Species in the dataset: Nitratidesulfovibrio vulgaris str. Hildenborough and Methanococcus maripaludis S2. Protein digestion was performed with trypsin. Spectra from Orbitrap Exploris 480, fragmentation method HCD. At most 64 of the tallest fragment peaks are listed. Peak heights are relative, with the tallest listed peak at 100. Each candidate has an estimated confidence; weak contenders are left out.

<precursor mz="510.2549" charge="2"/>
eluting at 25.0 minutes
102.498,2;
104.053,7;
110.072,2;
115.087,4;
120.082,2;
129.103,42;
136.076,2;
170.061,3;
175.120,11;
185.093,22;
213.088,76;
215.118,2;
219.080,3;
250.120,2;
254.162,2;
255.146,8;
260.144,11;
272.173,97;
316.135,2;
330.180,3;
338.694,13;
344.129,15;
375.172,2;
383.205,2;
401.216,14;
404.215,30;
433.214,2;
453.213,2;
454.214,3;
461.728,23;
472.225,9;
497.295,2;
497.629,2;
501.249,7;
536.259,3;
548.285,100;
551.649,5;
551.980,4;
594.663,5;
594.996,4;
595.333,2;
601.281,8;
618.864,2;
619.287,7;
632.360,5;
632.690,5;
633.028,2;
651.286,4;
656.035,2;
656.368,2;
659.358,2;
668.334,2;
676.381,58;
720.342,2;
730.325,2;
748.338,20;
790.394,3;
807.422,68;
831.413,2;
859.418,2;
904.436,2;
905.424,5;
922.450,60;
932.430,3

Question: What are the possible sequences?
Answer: PDMKFEPR (99%)

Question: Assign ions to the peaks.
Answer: 175.12 = y1 | 272.17 = y2 | 401.22 = y3 | 548.29 = y4 | 676.38 = y5 | 338.69 = y5++ | 807.42 = y6 | 404.22 = y6++ | 922.45 = y7 | 461.73 = y7++ | 213.09 = b2 | 344.13 = b3 | 472.23 = b4 | 748.34 = b6 | 254.16 = y2-H2O | 255.15 = y2-NH3 | 383.21 = y3-H2O | 659.36 = y5-NH3 | 330.18 = y5-NH3++ | 790.39 = y6-NH3 | 904.44 = y7-H2O | 905.42 = y7-NH3 | 453.21 = y7-NH3++ | 454.21 = b4-H2O | 601.28 = b5-H2O | 730.33 = b6-H2O | 185.09 = a2 | 316.14 = a3 | 720.34 = a6 | 501.25 = parent-H2O++ | 260.14 = MK internal | 375.17 = DMK internal | 536.26 = MKFE internal | 104.05 = M immonium | 120.08 = F immonium